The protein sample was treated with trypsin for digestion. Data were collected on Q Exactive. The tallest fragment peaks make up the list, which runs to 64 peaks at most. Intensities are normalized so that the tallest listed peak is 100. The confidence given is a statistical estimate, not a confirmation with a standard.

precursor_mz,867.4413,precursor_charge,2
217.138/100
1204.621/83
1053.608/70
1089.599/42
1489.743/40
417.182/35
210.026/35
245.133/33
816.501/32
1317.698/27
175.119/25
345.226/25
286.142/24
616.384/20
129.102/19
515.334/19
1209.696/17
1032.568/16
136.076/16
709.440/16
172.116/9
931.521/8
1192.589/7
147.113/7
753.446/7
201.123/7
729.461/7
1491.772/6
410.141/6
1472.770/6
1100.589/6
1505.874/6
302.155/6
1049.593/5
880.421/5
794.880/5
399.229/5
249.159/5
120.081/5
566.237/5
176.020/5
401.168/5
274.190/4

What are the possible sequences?
MIGDLDGTDSLTGIAVR
ID confidence: confident, 99%

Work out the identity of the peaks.
y1 175.12, internal SL 201.12, a2 217.14, b2 245.13, y2 274.19, internal IGD 286.14, b3 302.16, y3 345.23, internal GDLD 401.17, b4 417.18, y5 515.33, y6 616.38, y7 729.46, y8 816.50, y9 931.52, y10 1032.57, y11 1089.60, y12 1204.62, y13 1317.70, y15 1489.74

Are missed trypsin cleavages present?
Count: 0.

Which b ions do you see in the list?
b2, b3 and b4.